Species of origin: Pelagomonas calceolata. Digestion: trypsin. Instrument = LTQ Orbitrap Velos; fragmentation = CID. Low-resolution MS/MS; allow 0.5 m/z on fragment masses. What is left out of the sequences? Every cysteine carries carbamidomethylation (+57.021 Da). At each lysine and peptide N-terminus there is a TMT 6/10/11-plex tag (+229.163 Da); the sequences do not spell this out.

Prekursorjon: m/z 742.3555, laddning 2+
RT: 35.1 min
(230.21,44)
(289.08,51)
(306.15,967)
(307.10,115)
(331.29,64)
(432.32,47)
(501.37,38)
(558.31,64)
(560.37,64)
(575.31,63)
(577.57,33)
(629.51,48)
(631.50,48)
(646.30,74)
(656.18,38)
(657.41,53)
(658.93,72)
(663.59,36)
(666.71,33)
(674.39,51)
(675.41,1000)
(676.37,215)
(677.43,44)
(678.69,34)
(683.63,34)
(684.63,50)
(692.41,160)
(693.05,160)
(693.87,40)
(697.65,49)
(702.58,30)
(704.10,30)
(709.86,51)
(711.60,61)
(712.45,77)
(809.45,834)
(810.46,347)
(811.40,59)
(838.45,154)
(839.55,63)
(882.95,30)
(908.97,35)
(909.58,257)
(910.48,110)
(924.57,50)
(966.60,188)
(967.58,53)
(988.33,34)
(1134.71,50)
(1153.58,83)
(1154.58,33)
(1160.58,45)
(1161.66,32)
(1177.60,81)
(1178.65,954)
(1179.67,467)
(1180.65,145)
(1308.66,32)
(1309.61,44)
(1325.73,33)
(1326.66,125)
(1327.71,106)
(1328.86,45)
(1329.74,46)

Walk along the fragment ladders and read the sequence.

A neutral mass of 1482.696 Da follows from the precursor at m/z 742.3555 with charge 2+.

From the C-terminus, the y series, with water plus one proton (19.018) as its origin:
y2 306.15: +287.13 = possibly M + R, or T + W
y 575.31: +269.16 = possibly L/I + R
y 646.30: +70.99 = A
y 809.45: +163.15 = Y
y 924.57: +115.12 = D
y 1153.58: +229.01 = possibly D + N, or Q + T
Between the last y ion and the whole peptide (MH+): 330.12 = T with the terminal +229.16

The b series is read from the N-terminus and starts from a proton (1.007):
b1 331.29: +330.28 = T with the terminal +229.16
b2 432.32: +101.03 = T
b3 560.37: +128.05 = Q
b4 675.41: +115.04 = D
b5 838.45: +163.04 = Y
b6 909.58: +71.13 = A
b7 966.60: +57.02 = G
b9 1178.65: +212.05 = possibly D + P, or L/I + V
b10 1309.61: +130.96 = M
What remains between the final b ion and the whole peptide (MH+, less water)? 156.08 = R

So far the sequence reads TTQDYAG{212.05}MR, with masses in place of the unread parts.

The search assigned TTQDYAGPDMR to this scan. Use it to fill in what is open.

PD weighs 212.080, for the gap of 212.05.
The peptide's calculated mass is 1482.698 Da.

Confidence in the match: 99%
Assigned peaks: b4 = 675.41 | y2 = 306.15 | b9 = 1178.65 | y7 = 809.45 | b9 M+1 = 1179.67 | y7 M+1 = 810.46 | b6 = 909.58 | b4 M+1 = 676.37 | b7 = 966.60 | b5 = 838.45 | b6 M+1 = 910.48 | y10 = 1153.58 | y6 = 646.30 | b1 = 331.29 | y5-NH3 = 558.31 | b3 = 560.37 | b5 M+1 = 839.55 | y5 = 575.31 | b4-H2O = 657.41 | b7 M+1 = 967.58 | y8 = 924.57 | b2 = 432.32 | b9-H2O = 1160.58 | b10 = 1309.61 | y4-NH3 = 501.37 | y10 M+1 = 1154.58